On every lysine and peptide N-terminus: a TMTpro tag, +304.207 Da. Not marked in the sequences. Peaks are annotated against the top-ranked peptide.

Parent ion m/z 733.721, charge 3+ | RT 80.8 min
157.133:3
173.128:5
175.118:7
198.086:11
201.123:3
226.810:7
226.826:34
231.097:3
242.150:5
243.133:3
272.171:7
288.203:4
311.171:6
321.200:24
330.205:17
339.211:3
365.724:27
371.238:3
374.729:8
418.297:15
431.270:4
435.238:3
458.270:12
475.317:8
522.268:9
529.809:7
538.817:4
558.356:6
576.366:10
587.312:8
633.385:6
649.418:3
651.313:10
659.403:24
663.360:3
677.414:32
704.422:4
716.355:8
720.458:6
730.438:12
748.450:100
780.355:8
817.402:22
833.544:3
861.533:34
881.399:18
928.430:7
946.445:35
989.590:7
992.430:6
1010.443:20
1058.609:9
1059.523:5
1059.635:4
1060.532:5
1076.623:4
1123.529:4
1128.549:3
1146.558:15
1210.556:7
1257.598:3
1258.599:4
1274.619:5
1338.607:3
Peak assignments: y1 175.118, y2 288.203, y3 435.238, y4 522.268, y5 651.313, y6 780.355, y7 881.399, y8 1010.443, y9 1123.529, y10 1210.556, y11 1338.607, b1 418.297, b2 475.317, b3 576.366, b4 677.414, b5 748.450, b6 861.533, b7 989.590, b8 1076.623, y3-CH4SO 371.238, y4-CH4SO 458.270, y5-CH4SO 587.312, y6-CH4SO 716.355, y7-CH4SO 817.402, y8-CH4SO 946.445, y8-H2O 992.430, y9-CH4SO 1059.523, y10-CH4SO 1146.558, y11-CH4SO 1274.619, b3-H2O 558.356, b4-H2O 659.403, b5-H2O 730.438, b8-H2O 1058.609, a4 649.418, a5 720.458, a6 833.544, int SI-CO 173.128, int SI 201.123, int ET 231.097, int IQ 242.150, int IE 243.133, y9-CH4SO M+1 1060.532
Assignment: IGTTAIQSIETEESM[Oxidation]IR (almost certain)
Intensity explained: 72%
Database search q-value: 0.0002
Protein: Protein-tyrosine phosphatase 2 (Bd1204, Q6MNP0)
Protein's organism: Bdellovibrio bacteriovorus
Precursor neutral mass: 2198.141 Da
Order not fixed by the main ion series: none

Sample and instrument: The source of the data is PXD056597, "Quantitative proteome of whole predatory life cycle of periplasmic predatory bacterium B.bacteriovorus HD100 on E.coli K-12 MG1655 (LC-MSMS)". Sample from Bdellovibrio bacteriovorus HD100. The sample: strain: HD100 and K-12 MG1655; material: cell pellet; genotype: wild type; medium: Ca/HEPES buffer. Protein digestion was performed with trypsin. Run on Orbitrap Fusion Lumos.